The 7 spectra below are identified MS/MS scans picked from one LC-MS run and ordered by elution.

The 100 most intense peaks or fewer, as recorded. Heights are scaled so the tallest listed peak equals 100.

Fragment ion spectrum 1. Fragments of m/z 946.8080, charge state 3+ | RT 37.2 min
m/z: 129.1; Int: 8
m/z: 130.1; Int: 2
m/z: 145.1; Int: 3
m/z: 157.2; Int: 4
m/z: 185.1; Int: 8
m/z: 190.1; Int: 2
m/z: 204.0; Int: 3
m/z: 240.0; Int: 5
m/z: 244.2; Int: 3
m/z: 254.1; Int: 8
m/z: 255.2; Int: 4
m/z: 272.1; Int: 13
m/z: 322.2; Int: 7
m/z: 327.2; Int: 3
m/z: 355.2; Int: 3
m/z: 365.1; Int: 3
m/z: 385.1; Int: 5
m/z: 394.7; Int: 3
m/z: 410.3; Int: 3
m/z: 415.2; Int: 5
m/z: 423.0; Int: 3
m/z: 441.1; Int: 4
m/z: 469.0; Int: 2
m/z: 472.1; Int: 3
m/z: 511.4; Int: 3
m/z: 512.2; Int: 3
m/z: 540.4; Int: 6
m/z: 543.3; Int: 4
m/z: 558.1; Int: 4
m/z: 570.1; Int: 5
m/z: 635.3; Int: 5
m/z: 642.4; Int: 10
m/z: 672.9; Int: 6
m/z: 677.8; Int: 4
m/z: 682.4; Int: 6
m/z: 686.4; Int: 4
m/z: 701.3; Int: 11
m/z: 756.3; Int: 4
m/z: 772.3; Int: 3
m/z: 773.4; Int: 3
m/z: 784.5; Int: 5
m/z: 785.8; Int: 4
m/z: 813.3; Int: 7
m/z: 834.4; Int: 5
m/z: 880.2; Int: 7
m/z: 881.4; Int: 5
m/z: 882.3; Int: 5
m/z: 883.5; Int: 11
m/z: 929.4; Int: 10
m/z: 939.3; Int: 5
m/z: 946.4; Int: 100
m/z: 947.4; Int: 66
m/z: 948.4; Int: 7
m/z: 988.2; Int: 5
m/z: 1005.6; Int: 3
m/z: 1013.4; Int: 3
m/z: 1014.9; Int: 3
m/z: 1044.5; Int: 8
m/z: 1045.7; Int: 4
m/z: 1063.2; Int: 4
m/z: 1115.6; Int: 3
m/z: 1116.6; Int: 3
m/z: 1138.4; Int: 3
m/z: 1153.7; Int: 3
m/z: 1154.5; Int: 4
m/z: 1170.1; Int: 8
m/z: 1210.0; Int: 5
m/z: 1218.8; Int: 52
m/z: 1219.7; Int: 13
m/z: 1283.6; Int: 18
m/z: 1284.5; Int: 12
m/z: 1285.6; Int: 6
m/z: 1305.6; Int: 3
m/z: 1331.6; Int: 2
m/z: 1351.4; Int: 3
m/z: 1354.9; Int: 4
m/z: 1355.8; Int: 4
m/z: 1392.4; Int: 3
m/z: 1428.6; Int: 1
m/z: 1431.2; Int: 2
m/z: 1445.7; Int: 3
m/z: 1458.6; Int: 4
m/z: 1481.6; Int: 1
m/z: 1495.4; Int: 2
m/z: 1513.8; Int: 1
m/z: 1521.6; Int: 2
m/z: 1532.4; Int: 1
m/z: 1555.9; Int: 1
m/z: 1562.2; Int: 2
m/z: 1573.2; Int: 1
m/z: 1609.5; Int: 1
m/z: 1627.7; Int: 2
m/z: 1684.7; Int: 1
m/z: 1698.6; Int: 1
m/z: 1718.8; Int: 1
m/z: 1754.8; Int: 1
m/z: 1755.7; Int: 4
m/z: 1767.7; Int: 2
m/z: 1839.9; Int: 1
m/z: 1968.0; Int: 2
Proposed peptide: LASMPSGGAVAAAAGGGSAAPAAGGSAAPAEEKK, 0.90
Mods: none | Molecular formula: C118H196N36O43S | Share of listed intensity explained: 30%
Peaks accounted for:
y1-H2O	129.1
b2	185.1
a3	244.2
b3-H2O	254.1
b3	272.1
b4-H2O	385.1
b16++	635.3
y14++	642.4
y15++	677.8
y6 or b8	701.3
y18++	785.8
b12	1013.4
y11	1044.5
y11 13C	1045.7
y12	1115.6
b30++	1153.7
y29++	1170.1
y30++	1218.8
y14	1283.6
y14 13C	1284.5
y21	1754.8
y24	1968.0

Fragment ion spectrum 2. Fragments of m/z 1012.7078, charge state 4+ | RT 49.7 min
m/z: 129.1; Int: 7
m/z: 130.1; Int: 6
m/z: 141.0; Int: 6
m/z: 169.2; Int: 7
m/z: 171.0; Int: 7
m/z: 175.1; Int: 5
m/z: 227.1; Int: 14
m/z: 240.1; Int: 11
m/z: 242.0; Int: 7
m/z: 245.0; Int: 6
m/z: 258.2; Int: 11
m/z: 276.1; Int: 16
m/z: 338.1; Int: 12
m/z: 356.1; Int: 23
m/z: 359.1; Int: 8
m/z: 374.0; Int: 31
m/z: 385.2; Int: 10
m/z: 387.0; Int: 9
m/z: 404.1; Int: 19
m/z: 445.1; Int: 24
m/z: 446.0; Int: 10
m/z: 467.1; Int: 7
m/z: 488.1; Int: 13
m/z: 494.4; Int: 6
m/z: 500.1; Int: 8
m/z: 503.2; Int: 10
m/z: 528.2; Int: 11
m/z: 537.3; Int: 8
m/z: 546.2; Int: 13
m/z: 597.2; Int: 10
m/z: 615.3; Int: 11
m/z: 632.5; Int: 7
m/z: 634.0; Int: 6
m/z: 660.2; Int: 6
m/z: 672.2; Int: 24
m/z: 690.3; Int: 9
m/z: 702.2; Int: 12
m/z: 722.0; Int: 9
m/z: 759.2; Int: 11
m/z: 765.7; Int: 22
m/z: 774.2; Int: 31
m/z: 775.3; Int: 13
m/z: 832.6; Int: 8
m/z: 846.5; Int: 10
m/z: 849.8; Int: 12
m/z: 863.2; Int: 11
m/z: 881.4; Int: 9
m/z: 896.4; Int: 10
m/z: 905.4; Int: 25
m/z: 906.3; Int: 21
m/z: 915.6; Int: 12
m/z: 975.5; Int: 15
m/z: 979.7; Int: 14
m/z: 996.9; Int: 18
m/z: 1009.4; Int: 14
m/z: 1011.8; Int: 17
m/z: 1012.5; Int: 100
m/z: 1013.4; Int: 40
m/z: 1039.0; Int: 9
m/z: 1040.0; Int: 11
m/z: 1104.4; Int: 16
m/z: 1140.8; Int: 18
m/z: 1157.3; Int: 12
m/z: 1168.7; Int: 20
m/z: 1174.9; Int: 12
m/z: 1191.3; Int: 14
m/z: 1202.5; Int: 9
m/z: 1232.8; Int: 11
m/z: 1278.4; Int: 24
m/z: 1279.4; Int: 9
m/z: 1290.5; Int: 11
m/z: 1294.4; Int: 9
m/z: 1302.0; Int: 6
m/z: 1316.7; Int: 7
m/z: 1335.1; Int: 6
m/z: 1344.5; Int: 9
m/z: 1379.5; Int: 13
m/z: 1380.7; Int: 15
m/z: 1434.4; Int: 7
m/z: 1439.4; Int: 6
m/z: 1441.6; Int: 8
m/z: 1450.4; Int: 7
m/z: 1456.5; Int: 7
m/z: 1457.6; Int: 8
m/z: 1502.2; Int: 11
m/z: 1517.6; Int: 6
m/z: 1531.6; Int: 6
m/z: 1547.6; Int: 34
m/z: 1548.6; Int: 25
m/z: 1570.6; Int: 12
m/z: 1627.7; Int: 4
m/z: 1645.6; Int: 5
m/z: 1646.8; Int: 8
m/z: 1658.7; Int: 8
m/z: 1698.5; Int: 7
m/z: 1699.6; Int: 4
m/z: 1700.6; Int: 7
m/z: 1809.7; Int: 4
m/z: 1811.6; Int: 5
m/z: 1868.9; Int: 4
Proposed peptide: (+42.01)-TTEATSGIELNDSRQPEDQEEQPATSSEESQQVQEK, 0.99
Mods: acetylation on the N-terminus | Molecular formula: C162H259N47O74 | Share of listed intensity explained: 32%
Peaks accounted for:
y1-H2O	129.1
b2	245.0
y2	276.1
b3-H2O	356.1
b3	374.0
y3-NH3	387.0
y3	404.1
b4	445.1
b4 13C	446.0
y8++	488.1
y4	503.2
b5	546.2
b7-H2O	672.2
b7 or y12++	690.3
y6 or b14++	759.2
y23+++	896.4
y8	975.5
y9	1104.4
y11	1278.4
y11 13C	1279.4
b13-NH3 or y23++	1344.5
y12	1379.5
y26++	1502.2
b14	1517.6
y14	1547.6
y14 13C	1548.6
b15-H2O	1627.7
y15-NH3	1658.7

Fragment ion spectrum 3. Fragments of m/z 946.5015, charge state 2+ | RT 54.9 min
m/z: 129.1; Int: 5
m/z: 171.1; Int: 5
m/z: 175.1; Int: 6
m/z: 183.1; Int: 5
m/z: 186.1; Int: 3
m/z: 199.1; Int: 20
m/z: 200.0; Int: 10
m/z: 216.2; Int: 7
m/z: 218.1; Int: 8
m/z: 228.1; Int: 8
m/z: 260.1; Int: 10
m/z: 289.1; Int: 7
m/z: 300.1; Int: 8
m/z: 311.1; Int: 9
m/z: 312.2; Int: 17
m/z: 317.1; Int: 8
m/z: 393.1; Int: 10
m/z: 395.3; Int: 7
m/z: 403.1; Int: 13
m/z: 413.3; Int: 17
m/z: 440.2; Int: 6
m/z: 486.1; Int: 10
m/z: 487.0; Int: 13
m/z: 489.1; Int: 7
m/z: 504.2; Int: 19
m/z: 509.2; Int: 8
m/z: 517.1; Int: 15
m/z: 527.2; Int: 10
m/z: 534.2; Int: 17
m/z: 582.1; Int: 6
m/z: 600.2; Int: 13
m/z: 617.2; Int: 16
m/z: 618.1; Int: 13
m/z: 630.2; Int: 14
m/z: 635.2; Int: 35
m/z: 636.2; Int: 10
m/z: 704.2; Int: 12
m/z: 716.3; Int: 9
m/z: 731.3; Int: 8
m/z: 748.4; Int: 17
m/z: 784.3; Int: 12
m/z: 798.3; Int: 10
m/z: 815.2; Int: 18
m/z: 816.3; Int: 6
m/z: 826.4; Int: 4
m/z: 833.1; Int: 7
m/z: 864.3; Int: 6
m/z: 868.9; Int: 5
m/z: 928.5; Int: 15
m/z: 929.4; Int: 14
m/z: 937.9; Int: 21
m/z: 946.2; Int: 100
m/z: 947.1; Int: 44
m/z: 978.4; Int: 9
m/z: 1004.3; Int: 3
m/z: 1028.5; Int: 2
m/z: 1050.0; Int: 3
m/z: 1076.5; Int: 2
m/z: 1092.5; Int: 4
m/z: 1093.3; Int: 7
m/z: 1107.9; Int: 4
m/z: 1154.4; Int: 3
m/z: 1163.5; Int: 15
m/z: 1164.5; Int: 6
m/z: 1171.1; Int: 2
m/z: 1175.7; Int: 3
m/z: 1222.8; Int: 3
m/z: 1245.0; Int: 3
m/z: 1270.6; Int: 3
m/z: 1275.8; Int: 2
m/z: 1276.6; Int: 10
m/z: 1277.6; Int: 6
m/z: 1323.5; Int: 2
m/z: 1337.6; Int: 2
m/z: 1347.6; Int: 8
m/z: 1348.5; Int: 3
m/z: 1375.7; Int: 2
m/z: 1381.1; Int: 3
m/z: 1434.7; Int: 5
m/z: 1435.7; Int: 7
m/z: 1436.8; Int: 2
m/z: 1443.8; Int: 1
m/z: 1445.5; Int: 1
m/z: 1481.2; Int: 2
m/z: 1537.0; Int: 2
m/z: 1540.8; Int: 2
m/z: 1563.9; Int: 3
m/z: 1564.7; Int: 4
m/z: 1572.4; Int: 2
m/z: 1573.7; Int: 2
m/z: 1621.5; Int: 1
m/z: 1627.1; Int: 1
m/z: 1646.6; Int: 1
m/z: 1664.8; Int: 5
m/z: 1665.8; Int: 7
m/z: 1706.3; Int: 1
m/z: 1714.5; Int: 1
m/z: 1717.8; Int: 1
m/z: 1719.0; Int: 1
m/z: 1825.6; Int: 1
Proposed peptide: QVTESALADLNNIGKYR, 0.99
Mods: none | Molecular formula: C81H134N24O28 | Share of listed intensity explained: 20%
Peaks accounted for:
y1	175.1
b2	228.1
b3-H2O	311.1
b3-NH3	312.2
b4-H2O	440.2
y8++	489.1
b5-H2O	527.2
y15++	833.1
y7	864.3
prec-H2O++	937.9
b10	1028.5
y9	1092.5
y10	1163.5
y10 13C	1164.5
y11	1276.6
y11 13C	1277.6
y12	1347.6
y12 13C	1348.5
y13	1434.7
b15-H2O	1537.0
y14	1563.9
y15-H2O	1646.6
y15	1664.8
b16	1717.8
b16 13C	1719.0

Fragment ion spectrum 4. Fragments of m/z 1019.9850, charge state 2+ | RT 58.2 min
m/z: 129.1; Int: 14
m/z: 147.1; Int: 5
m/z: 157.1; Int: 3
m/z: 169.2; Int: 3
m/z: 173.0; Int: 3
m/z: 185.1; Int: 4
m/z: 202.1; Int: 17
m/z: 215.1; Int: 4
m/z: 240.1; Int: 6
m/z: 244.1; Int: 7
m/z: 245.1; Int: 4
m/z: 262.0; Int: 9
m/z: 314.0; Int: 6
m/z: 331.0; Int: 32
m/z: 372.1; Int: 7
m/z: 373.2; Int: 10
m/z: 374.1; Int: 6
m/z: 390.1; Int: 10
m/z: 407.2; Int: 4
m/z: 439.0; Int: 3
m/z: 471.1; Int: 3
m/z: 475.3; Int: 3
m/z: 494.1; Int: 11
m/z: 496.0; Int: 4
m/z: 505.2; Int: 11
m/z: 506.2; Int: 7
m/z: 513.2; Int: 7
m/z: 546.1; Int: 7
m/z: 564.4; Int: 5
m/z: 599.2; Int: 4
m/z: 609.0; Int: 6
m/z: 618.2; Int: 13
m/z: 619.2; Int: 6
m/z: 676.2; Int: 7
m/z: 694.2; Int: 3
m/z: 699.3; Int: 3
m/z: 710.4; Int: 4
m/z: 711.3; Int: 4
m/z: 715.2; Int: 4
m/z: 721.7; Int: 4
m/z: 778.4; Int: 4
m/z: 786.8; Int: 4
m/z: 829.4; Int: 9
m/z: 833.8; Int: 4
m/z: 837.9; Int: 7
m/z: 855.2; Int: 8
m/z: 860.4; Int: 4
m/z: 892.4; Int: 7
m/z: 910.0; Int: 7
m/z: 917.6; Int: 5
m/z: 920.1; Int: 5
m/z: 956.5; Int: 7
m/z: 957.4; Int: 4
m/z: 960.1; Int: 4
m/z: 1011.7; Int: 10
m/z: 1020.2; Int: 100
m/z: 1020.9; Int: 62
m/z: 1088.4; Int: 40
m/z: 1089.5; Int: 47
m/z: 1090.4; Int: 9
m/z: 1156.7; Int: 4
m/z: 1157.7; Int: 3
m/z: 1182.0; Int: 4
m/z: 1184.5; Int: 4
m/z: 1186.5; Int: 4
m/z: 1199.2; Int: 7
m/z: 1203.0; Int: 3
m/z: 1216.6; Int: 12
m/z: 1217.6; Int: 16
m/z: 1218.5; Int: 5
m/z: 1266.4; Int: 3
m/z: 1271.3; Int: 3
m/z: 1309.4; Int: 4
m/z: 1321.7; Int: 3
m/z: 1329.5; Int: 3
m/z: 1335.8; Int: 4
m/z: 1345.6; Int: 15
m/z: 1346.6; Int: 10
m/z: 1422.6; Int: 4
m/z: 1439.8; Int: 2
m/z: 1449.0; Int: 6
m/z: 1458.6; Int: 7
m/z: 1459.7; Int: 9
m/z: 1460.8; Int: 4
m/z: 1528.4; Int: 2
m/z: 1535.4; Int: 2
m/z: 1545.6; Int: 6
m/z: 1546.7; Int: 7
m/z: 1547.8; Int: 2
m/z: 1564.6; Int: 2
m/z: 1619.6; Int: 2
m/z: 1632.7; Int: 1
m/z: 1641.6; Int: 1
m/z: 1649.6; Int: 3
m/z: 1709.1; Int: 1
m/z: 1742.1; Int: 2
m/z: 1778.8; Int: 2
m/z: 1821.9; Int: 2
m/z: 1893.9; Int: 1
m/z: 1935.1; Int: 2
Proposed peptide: SNEYSIEKPMEILDQDK, 0.99
Mods: none | Molecular formula: C87H139N21O33S | Share of listed intensity explained: 36%
Peaks accounted for:
y1-H2O	129.1
y1	147.1
b2-NH3	185.1
b2	202.1
y2-H2O	244.1
y2	262.0
b3-NH3	314.0
b3	331.0
y3-H2O	372.1
y3-NH3	373.2
y3	390.1
b4	494.1
y4	505.2
y10++	609.0
y5	618.2
y5 13C	619.2
b6-H2O	676.2
b6	694.2
b12++	711.3
y7	860.4
y9	1088.4
y10	1216.6
y11	1345.6
y11 13C	1346.6
y12	1458.6
y13	1545.6
y13 13C	1546.7
b14-NH3	1632.7
b14	1649.6

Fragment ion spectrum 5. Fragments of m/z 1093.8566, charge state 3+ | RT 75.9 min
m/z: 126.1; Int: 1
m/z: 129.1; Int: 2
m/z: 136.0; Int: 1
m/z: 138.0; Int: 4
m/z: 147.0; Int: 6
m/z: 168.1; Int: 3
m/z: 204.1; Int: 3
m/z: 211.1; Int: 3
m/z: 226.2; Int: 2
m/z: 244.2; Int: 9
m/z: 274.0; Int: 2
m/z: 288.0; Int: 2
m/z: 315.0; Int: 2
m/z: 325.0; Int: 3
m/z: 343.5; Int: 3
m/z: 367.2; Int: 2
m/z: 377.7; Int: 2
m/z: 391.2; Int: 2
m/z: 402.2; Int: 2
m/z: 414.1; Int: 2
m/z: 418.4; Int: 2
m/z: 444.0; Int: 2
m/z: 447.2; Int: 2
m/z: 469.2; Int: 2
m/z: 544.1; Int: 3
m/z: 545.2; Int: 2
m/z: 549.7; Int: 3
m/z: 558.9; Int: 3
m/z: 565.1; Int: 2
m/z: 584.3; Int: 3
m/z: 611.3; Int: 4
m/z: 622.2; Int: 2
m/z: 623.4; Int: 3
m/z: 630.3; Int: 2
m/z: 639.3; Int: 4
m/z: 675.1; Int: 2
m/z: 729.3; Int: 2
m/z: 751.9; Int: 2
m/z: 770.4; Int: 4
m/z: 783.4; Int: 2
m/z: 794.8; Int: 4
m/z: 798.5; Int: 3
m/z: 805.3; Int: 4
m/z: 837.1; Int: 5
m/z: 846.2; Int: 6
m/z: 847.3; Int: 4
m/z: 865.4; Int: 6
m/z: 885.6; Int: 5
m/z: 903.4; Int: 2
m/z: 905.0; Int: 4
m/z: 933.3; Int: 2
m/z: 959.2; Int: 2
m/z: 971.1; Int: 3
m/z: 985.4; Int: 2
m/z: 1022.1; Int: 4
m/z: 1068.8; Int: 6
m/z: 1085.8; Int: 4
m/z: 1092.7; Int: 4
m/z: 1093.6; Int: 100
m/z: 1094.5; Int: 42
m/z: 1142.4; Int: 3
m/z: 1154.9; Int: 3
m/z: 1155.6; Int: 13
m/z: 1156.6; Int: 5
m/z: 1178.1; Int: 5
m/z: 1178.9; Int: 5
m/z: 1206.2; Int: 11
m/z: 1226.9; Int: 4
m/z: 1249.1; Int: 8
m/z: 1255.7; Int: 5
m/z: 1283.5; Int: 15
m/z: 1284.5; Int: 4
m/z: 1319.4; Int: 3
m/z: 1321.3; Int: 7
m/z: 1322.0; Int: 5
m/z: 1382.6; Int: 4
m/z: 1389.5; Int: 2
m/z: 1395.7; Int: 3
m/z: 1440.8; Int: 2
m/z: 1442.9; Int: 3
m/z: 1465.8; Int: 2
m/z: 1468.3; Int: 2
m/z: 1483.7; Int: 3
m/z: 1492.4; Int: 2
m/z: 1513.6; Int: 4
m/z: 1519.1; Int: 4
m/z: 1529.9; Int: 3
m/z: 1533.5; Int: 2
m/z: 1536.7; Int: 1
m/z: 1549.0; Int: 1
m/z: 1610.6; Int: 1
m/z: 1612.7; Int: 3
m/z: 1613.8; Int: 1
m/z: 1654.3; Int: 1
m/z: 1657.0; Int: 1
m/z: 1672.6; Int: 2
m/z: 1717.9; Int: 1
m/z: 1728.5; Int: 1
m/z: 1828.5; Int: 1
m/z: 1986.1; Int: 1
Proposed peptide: VDAESHMVGSYGPRVEEYEFLTPLEEAPK, 0.90
Mods: none | Molecular formula: C146H219N35O49S | Share of listed intensity explained: 20%
Peaks accounted for:
y1-H2O	129.1
imm(Y)	136.0
y1	147.0
y2-H2O	226.2
y2	244.2
y3	315.0
a6	611.3
b6	639.3
b7	770.4
y7	783.4
b23+++	865.4
b24+++	903.4
b19++	1068.8
b20++	1142.4
y21++	1206.2
b22++	1249.1
y22++	1255.7
y23++	1321.3
b27++	1519.1
y27++	1533.5

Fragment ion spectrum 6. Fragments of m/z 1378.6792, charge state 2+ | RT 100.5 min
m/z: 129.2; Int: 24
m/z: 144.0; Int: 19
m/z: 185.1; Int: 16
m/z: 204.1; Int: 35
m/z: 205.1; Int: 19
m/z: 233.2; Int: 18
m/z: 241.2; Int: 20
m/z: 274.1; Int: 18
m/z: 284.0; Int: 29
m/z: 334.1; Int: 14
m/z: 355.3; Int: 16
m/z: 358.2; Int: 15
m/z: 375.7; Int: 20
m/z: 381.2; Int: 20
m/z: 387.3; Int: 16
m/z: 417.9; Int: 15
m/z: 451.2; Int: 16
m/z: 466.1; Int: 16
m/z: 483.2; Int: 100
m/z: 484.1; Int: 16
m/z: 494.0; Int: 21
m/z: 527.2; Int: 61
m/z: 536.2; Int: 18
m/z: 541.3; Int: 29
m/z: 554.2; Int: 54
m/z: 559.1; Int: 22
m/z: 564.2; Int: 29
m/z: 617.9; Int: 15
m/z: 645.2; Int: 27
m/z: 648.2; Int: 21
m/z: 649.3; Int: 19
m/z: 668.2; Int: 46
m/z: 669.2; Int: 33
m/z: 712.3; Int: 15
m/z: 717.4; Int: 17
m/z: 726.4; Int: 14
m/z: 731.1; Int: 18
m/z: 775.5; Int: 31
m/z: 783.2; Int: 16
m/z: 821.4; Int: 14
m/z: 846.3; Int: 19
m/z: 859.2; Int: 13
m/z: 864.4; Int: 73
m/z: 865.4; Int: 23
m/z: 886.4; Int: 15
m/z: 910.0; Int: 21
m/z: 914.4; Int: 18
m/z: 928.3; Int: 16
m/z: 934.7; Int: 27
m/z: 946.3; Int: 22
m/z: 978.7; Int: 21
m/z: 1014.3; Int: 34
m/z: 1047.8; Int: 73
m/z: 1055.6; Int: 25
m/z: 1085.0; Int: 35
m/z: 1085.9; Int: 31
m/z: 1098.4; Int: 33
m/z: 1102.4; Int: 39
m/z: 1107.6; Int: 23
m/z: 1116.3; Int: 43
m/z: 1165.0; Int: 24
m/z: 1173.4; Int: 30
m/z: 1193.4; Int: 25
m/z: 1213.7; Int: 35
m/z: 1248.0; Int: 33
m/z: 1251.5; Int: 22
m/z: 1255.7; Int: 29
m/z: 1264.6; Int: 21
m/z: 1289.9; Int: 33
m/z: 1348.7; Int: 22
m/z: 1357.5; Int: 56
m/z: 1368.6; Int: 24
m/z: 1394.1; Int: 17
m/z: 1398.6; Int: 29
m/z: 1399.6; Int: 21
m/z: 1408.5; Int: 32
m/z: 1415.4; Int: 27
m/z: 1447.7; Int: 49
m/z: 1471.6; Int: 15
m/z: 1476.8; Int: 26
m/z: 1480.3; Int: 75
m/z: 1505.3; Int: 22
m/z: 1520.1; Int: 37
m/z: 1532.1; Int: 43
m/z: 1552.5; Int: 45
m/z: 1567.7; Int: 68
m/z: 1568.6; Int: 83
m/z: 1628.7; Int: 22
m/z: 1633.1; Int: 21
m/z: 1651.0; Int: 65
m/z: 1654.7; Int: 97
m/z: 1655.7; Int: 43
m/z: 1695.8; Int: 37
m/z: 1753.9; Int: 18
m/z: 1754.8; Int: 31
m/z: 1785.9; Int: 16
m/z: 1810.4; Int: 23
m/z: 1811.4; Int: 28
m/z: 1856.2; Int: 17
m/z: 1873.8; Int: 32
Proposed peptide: VLYGETPWGVSPICFENPVNAPNPR, 0.99
Mods: none | Molecular formula: C126H186N32O36S | Share of listed intensity explained: 33%
Peaks accounted for:
a2	185.1
b3-H2O	358.2
y4-NH3	466.1
y4	483.2
y4 13C	484.1
y5-H2O	536.2
y5	554.2
b6-H2O	645.2
y6	668.2
y8-H2O	846.3
y8	864.4
y8 13C	865.4
b8	946.3
y19++	1047.8
y20++	1098.4
b10	1102.4
y10	1107.6
y12	1357.5
y14	1567.7
y14 13C	1568.6
y15	1654.7
y15 13C	1655.7
y16	1753.9

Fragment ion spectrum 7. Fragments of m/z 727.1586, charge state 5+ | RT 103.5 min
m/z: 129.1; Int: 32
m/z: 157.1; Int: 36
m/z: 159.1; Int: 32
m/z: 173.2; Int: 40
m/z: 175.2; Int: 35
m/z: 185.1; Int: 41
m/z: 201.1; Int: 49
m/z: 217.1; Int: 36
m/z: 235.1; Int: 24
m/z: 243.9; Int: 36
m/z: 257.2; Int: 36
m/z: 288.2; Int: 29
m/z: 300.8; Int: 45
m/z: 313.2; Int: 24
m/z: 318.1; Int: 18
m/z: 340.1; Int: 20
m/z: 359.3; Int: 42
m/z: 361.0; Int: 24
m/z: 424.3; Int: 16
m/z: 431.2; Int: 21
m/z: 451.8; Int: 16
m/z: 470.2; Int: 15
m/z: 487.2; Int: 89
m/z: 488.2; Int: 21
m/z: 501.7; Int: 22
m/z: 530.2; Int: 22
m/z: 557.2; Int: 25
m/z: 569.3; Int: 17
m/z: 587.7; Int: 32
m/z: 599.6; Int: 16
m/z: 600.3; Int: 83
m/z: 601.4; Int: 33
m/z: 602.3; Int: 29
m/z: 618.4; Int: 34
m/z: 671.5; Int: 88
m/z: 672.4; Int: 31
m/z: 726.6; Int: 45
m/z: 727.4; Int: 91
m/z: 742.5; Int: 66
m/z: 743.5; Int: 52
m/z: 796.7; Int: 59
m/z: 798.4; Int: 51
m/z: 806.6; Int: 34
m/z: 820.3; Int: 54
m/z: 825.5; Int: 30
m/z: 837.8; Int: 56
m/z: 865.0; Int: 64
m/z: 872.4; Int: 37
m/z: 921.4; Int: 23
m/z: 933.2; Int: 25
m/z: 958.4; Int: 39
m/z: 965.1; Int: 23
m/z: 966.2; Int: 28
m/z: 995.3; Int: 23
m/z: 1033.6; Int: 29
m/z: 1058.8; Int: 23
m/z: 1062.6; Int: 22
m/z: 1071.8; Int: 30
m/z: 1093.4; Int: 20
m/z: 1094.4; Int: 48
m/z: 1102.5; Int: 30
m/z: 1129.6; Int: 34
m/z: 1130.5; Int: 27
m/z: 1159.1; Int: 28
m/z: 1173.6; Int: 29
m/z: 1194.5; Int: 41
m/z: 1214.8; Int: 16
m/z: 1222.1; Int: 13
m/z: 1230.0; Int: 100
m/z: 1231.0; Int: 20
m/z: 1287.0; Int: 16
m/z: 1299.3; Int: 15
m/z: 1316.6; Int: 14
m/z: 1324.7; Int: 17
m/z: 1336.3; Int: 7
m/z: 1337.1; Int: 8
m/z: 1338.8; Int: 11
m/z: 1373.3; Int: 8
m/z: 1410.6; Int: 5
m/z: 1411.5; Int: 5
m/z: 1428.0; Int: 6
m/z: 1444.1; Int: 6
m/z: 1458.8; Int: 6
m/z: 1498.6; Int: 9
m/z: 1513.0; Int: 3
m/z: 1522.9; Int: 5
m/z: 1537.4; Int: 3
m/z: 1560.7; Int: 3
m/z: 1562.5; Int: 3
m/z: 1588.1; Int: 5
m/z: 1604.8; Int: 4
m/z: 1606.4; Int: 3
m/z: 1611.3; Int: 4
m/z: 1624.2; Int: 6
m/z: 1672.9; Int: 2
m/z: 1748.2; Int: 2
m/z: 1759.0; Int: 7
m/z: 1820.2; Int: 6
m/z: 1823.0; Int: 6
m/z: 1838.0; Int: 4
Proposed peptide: LSDDVDLEQVANETHGHVGADLAALCSEAALQAIR, 0.99
Mods: none | Molecular formula: C152H247N45O56S | Share of listed intensity explained: 41%
Peaks accounted for:
y1-H2O	157.1
a2	173.2
y1	175.2
b2	201.1
y2	288.2
y5++	300.8
y3	359.3
b4	431.2
y4-NH3	470.2
y4	487.2
y4 13C	488.2
b5	530.2
y5	600.3
y5 13C	601.4
y6	671.5
y6 13C	672.4
y7	742.5
b23+++	796.7
b24+++	820.3
b27+++	921.4
y9	958.4
y34+++	1173.6
b23++	1194.5
b24++	1230.0
y13	1316.6
y27++	1373.3
b13-H2O	1410.6
b13-H2O 13C	1411.5
y17	1672.9

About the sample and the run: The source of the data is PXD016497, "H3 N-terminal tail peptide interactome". The sample is from Xenopus laevis. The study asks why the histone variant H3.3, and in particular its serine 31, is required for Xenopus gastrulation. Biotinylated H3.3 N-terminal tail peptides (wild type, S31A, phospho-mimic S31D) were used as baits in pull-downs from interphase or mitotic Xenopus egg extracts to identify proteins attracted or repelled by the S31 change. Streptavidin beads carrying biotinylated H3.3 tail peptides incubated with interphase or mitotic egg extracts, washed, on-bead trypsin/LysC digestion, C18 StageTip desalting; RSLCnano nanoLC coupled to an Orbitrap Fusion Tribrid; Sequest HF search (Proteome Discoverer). Recorded for this sample: material: egg extract; extract: biotinylated H3.3 N-terminal tail peptide pull-down, streptavidin beads. The peptides result from digestion with trypsin. The experiment used HCD for fragmentation. Fragments were measured at unit resolution, so match them within 0.5 m/z.